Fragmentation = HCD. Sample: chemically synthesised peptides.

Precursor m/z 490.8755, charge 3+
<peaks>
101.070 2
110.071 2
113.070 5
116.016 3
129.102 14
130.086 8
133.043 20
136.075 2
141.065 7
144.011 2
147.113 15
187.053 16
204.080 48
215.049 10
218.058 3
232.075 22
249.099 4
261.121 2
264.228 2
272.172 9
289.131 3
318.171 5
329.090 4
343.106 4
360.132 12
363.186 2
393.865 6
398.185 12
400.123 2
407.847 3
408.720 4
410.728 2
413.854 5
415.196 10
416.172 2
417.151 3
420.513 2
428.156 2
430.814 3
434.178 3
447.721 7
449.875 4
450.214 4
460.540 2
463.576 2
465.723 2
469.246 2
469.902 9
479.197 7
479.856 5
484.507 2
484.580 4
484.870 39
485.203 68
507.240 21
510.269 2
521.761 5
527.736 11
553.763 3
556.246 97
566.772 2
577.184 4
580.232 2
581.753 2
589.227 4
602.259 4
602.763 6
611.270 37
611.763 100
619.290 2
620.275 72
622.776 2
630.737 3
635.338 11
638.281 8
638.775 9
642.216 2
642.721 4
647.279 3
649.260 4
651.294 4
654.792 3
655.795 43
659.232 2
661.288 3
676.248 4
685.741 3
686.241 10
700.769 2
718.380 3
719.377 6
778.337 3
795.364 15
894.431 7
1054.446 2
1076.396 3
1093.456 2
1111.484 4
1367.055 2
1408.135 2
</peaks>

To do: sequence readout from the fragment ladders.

A neutral mass of 1469.605 Da follows from the precursor at m/z 490.8755 with charge 3+.

y ions: C-terminus first, starting mass water plus a proton (19.018):
y1 147.113: +128.095 = K
y3 363.186: +216.073 = a gap (could be D + T, or E + S, in either order)
y4 450.214: +87.028 = S
y5 507.240: +57.026 = G
y6 635.338: +128.098 = K
y7 795.364: +160.026 = C(+57.02)
y8 894.431: +99.067 = V
y10 1111.484: +217.053 = a gap (could be C(+57.02) + G, in either order)
What is left from the last y ion to MH+: 359.13 = a stretch that the mass alone does not identify

The b series goes from the N-terminus, and its starting value is a proton (1.007):
b2 232.075: +231.068 = a gap (could be A + C(+57.02), in either order)
b3 360.132: +128.057 = Q
b4 417.151: +57.019 = G
b5 577.184: +160.033 = C(+57.02)
b6 676.248: +99.064 = V

Combined: [gap 231.068]QGC[Carbamidomethyl]VC[Carbamidomethyl]KGS[gap 216.073]K. These steps give only the mass of each gap.

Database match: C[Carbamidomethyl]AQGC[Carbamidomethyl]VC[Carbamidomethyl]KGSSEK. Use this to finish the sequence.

231.068: C[Carbamidomethyl]A, 231.068 by calculation
216.073: SE, 216.075 by calculation
Calculated mass 1469.606 Da; observed 1469.605 Da.

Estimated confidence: very high
Fragment annotation: immonium Q (101.070), y1-H2O (129.102), y1-NH3 (130.086), a1 (133.043), y1 (147.113), a2 (204.080), int GC[Carbamidomethyl] (218.058), b2 (232.075), int C[Carbamidomethyl]K (289.131), y6(2+) (318.171), b3-NH3 (343.106), b3 (360.132), y3 (363.186), y7(2+) (398.185), b4-NH3 (400.123), y11(3+) (413.854), b4 (417.151), y8(2+) (447.721), y4 (450.214), parent-H2O(3+) (484.870), parent-NH3(3+) (485.203), y5 (507.240), y9(2+) (527.736), y10(2+) (556.246), b5 (577.184), b11-H2O(2+) (589.227), y11-H2O(2+) (611.270), y11-NH3(2+) (611.763), y11(2+) (620.275), y6 (635.338), y12-NH3(2+) (647.279), y12(2+) (655.795), b6-NH3 (659.232), b6 (676.248), y7-NH3 (778.337), y7 (795.364), y8 (894.431), y10 (1111.484)